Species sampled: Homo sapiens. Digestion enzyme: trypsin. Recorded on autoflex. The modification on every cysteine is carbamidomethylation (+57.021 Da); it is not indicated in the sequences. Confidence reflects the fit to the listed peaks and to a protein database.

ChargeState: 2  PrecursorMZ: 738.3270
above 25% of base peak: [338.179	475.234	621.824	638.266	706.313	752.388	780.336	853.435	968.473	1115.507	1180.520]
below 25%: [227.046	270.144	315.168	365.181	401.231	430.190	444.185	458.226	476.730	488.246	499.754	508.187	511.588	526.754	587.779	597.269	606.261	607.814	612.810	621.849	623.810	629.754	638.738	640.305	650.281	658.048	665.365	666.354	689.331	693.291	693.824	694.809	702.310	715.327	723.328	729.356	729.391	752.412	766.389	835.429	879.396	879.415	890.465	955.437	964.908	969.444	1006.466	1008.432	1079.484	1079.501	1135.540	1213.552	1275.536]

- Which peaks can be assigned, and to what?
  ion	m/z
y2	338.179
y5	665.365
y6	752.388
y7	853.435
y8	968.473
y9	1115.507
y10	1275.536
y10^2+	638.266
y11^2+	694.809
b4	508.187
y7-H2O	835.429
y10-NH3^2+	629.754

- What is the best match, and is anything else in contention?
  1. SLCM[Oxidation]DTSLDVYR (99%)